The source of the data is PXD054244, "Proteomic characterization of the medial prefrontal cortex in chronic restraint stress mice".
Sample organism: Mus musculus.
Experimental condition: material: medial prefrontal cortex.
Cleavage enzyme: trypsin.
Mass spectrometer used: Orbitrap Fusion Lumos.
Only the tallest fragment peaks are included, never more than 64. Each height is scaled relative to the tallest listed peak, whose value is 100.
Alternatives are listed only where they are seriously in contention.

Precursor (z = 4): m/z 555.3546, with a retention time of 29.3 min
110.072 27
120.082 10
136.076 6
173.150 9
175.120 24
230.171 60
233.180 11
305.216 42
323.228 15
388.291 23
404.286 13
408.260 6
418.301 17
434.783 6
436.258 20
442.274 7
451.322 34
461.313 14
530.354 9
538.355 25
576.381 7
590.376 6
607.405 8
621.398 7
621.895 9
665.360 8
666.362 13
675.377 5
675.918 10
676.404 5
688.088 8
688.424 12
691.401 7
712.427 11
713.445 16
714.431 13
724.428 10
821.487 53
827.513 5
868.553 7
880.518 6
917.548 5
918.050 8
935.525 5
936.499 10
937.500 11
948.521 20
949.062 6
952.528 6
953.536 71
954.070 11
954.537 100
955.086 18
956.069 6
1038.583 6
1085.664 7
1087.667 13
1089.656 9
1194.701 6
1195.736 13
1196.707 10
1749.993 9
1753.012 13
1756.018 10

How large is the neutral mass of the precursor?
The calculation (m/z − 1.00728) × 4 returns 2217.389 Da.

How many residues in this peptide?
8 residues long.

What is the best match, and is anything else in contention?
(+304.21)-MK(+304.21)PK(+304.21)PWSK(+304.21)
Confidence: very strong
Other possibilities: nothing close

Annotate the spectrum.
{"y1": 451.322, "y2": 538.355, "y3": 724.428, "y4": 821.487, "y6++": 675.918, "b1": 436.258, "b2": 868.553, "b2++": 434.783, "a1": 408.260, "tag ion": 305.216}